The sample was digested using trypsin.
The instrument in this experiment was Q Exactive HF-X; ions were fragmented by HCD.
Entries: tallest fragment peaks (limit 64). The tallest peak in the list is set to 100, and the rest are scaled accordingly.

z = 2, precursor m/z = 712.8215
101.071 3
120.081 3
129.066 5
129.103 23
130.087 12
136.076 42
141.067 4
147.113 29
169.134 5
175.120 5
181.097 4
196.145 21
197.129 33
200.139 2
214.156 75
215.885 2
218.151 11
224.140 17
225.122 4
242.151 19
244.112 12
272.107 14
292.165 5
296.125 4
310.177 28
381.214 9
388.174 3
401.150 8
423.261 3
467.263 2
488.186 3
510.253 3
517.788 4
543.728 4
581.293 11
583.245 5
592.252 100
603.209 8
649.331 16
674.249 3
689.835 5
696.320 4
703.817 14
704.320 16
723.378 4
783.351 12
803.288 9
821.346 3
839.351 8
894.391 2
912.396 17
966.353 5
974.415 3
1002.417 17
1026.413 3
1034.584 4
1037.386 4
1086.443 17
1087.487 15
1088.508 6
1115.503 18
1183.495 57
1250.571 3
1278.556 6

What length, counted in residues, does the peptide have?
12 residues in total.

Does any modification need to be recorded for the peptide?
Yes. The peptide carries the following: propionamide on C4.

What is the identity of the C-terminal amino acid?
K, that is, lysine.

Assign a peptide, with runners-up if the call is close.
- QLPC(+71.04)ESDAEYAK [90%]

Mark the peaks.
101.071 → a1+
129.103 → y1-H2O+
130.087 → y1-NH3+
136.076 → immonium Y
147.113 → y1+
200.139 → y2-H2O+
214.156 → a2+
218.151 → y2+
224.140 → b2-H2O+
225.122 → b2-NH3+
242.151 → b2+
244.112 → int(PC(+71.04)-CO)
272.107 → int(PC(+71.04))
381.214 → y3+
401.150 → int(PC(+71.04)E)
488.186 → int(PC(+71.04)ES)
510.253 → y4+
543.728 → y9++
581.293 → y5+
583.245 → y10-H2O++
592.252 → y10++
603.209 → int(PC(+71.04)ESD)
674.249 → int(PC(+71.04)ESDA)
696.320 → y6+
703.817 → prec-H2O++
704.320 → prec-H2O++ iso1
783.351 → y7+
894.391 → y8-H2O+
912.396 → y8+
1026.413 → b9-H2O+
1086.443 → y9+
1183.495 → y10+

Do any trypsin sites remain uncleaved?
No.

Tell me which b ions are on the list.
b2.

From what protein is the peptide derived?
38 kDa ribosome-associated protein (38, D8LDG3), residues 89 to 100.

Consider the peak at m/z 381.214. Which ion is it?
m/z 381.214 is labelled y3+, which refers to the last 3 residues (YAK), charge 1+.